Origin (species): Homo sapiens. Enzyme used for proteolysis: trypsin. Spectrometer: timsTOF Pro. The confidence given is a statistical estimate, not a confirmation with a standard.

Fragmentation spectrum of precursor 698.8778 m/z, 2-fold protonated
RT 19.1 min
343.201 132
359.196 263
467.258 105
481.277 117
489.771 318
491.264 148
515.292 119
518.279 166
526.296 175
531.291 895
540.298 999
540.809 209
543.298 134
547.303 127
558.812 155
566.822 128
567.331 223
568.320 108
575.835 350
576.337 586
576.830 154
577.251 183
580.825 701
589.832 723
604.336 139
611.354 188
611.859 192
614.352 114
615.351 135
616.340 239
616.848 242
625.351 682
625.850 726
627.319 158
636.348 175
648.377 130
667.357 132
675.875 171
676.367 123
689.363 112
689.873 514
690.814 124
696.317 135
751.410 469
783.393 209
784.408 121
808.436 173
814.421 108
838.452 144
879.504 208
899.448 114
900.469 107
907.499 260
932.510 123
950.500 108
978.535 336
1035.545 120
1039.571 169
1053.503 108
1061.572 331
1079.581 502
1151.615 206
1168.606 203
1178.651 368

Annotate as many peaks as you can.
y8 = 783.393, y10^2 +VV = 491.264, b3 +TKE = 359.196, b5 +GV = 515.292, b6 +V = 614.352, b7 +H = 751.410, b8 +G = 808.436, b9 +V = 907.499, b10 +A = 978.535, b10^2 = 489.771, b11 +T = 1079.581, b11^2 = 540.298, b12 +V = 1178.651, b12^2 = 589.832, b13^2 +A = 625.351, b11-18 = 1061.572, b11-18^2 = 531.291, b12-18^2 = 580.825, b13-18^2 = 616.340, a9 = 879.504, precursor-18^2 = 689.873, b13-18^2 isotope = 616.848, b13^2 isotope = 625.850

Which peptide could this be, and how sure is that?
TKEGVVHGVATVAE
Conf.: 99%
Competing matches: n/a

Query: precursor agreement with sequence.
The theoretical m/z is 698.8752, which gives an error of +3.8 ppm.